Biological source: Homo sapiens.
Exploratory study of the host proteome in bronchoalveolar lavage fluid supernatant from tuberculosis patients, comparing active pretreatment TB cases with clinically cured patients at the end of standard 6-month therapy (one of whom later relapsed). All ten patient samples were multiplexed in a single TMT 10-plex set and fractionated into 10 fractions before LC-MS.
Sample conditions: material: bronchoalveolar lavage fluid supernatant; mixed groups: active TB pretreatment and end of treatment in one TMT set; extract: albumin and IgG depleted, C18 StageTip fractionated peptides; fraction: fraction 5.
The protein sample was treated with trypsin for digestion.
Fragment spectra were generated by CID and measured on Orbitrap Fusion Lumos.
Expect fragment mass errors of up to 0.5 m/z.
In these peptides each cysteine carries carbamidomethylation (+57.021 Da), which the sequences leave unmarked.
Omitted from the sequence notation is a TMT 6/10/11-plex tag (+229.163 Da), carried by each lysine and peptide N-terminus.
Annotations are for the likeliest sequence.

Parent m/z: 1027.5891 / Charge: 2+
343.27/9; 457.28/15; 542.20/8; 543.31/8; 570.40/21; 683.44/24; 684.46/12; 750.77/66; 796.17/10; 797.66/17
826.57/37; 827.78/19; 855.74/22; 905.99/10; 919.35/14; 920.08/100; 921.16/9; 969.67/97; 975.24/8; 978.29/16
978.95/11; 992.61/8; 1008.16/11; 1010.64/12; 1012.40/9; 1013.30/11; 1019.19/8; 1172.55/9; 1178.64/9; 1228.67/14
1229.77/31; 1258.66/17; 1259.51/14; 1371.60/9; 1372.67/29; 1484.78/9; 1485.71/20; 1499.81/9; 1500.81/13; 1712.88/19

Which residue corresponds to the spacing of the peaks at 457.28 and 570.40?
Taking the difference yields 113.12, in agreement with leucine or isoleucine (L/I), residue mass 113.08.

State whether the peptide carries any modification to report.
No, none.

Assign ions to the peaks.
- 826.57: y7
- 1258.66: y11
- 1371.60: y12
- 1484.78: y13
- 343.27: b1
- 457.28: b2
- 570.40: b3
- 683.44: b4
- 1228.67: b9
- 1499.81: b11
- 750.77: b11²⁺
- 684.46: b4 isotope
- 1259.51: y11 isotope

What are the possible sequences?
INIILSETDRDPLQVV (confidence 99%)

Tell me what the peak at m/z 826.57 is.
At m/z 826.57: y7, corresponding to the last 7 residues (RDPLQVV), charge 1+.